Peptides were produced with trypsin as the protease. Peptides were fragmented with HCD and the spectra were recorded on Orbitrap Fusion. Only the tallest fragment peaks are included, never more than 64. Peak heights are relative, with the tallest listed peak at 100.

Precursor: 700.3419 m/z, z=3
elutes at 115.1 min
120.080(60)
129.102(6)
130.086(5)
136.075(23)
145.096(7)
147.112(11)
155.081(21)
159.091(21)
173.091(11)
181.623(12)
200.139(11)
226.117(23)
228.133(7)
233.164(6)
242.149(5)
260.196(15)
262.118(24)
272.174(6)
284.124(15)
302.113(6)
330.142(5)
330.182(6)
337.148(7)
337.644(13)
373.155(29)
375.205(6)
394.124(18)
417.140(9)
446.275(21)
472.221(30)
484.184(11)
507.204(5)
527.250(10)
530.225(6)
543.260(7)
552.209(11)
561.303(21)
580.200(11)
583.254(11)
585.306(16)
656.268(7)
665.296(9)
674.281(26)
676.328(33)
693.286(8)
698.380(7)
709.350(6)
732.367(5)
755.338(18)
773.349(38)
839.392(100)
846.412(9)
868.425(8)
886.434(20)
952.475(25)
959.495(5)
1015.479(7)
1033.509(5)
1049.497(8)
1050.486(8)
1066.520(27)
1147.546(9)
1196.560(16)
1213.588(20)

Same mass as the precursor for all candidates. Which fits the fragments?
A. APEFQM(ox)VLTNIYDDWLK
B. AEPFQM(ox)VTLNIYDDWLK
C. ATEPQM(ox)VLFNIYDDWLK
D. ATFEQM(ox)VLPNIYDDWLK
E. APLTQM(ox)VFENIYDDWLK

Choose C, ATEPQM(ox)VLFNIYDDWLK.

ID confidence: almost certain, 99%
Fragment matches:
120.080 imm F
129.102 y1-H2O
130.086 y1-NH3
136.075 imm Y
145.096 a2
147.112 y1
155.081 b2-H2O
159.091 imm W
173.091 b2
200.139 int NI-CO
226.117 int PQ
228.133 int NI
260.196 y2
262.118 int FN
284.124 b3-H2O
302.113 int DW
373.155 int PQM(ox)
375.205 int LFN
394.124 int YDD
417.140 int DDW
446.275 y3
472.221 int PQM(ox)V
527.250 b5
530.225 int DDWL
561.303 y4
580.200 int YDDW
585.306 int PQM(ox)VL
656.268 b6-H2O
674.281 b6
676.328 y5
709.350 b7-CH4SO
755.338 b7-H2O
773.349 b7
839.392 y6
868.425 b8-H2O
886.434 b8
952.475 y7
1015.479 b9-H2O
1033.509 b9
1049.497 y8-NH3
1066.520 y8
1147.546 b10
1196.560 y9-NH3
1213.588 y9